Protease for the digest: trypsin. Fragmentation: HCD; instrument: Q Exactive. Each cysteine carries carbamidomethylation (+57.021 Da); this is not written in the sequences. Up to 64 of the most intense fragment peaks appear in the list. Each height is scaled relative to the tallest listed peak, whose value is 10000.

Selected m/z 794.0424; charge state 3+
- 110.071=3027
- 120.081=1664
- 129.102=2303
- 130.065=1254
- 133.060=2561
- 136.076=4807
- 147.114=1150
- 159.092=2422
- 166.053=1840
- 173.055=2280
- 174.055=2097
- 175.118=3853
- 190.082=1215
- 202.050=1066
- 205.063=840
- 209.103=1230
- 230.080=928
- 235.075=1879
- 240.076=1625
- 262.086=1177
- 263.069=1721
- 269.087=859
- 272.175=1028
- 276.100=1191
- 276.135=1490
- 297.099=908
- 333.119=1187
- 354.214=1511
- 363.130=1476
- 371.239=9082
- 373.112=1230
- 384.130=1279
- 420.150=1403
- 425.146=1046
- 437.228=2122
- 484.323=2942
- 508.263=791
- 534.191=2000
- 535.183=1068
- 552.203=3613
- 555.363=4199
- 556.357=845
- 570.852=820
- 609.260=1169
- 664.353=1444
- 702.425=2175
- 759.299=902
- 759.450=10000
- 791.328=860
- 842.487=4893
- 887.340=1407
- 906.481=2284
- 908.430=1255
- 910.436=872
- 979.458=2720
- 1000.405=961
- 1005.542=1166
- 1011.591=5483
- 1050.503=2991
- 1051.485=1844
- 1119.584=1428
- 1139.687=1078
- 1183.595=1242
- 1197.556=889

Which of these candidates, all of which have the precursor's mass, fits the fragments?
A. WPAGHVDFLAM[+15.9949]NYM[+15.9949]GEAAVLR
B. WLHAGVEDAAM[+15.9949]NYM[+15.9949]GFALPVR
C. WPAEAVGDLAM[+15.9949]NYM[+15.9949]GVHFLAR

B
b and y ions that find a matching peak: 2 for A, 14 for B and 1 for C.

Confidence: 0.99
Fragment annotation: imm H at 110.071, imm F at 120.081, imm Y at 136.076, imm W at 159.092, y1 at 175.118, internal-M[+15.9949]G at 205.063, internal-HA at 209.103, internal-M[+15.9949]N at 262.086, a2 at 272.175, internal-GFA at 276.135, internal-AM[+15.9949]N at 333.119, y3-NH3 at 354.214, y3 at 371.239, internal-M[+15.9949]NY at 425.146, b3 at 437.228, y4 at 484.323, b4 at 508.263, y5 at 555.363, b6 at 664.353, y6 at 702.425, y7 at 759.450, y8-CH4SO at 842.487, y8 at 906.481, b8 at 908.430, b9 at 979.458, y9-CH4SO at 1005.542, b10 at 1050.503, y10-CH4SO at 1119.584, y10 at 1183.595